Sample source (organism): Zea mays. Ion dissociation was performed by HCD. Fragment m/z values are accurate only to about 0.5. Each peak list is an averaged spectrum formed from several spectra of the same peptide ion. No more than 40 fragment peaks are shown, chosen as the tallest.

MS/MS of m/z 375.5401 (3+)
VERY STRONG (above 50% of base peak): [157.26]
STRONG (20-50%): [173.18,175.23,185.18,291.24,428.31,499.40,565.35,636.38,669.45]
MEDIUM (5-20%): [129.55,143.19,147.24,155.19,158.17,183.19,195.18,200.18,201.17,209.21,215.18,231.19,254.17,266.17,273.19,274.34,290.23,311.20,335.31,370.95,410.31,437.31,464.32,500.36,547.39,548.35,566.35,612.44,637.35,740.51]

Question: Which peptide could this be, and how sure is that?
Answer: ALEAAGIAHGSK
Reliability: very high

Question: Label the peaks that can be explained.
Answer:
  147.24 y1
  291.24 y3
  428.31 y4
  499.40 y5
  612.44 y6
  669.45 y7
  335.31 y7++
  740.51 y8
  370.95 y8++
  185.18 b2
  273.19 y3-H2O
  410.31 y4-H2O
  437.31 b10-H2O++
  157.26 a2
  500.36 y5 iso1

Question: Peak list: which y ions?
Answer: y1, y3, y4, y5, y6, y7 and y8.

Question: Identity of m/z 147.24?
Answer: m/z 147.24, ion y1, the last residue (K), charge 1+.

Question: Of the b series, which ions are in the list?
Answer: b2.